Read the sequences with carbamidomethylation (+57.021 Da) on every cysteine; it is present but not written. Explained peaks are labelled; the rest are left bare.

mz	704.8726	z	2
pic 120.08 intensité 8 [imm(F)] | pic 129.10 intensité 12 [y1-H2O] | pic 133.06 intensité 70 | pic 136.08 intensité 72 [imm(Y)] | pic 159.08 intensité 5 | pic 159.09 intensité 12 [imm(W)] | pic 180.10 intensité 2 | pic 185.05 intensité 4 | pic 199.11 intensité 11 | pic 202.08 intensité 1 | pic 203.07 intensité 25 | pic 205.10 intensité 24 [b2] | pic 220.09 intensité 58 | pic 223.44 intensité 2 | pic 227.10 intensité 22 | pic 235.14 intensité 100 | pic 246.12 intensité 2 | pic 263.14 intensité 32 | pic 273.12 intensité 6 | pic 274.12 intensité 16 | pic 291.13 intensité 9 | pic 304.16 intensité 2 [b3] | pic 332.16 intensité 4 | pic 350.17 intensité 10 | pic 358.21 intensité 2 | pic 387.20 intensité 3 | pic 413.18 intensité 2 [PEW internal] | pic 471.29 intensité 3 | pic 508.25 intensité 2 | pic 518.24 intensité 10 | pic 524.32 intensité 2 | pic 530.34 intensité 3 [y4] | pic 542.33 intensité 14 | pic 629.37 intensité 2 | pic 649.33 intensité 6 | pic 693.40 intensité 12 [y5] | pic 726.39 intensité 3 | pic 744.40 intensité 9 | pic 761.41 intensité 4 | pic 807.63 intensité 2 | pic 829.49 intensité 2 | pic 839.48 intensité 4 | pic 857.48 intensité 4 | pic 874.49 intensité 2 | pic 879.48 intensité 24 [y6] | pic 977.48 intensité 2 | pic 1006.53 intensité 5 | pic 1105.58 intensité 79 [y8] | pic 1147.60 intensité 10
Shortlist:
1. FGVPEWYLNRK (0.99)
Modified residues: none
Calculated mass: 1407.7299 Da
Error: +0.5 ppm
Cleavages seen: 5 of 10
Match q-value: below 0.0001
Source protein: Small ribosomal subunit protein uS13 (rps13p, A0A060HPB0)
Protein's organism: Nitrososphaera viennensis

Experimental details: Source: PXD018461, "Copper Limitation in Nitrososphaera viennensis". Sample origin: Nitrososphaera viennensis EN76. Recorded for this sample: strain: EN76; material: cells; treatment: copper limitation (TETA chelator); time: 13 days; extract: TRIzol protein extract. Protease for the digest: trypsin. The instrument in this experiment was Q Exactive Plus. Fragment m/z values are singly charged equivalents where a charge could be assigned, and as recorded otherwise.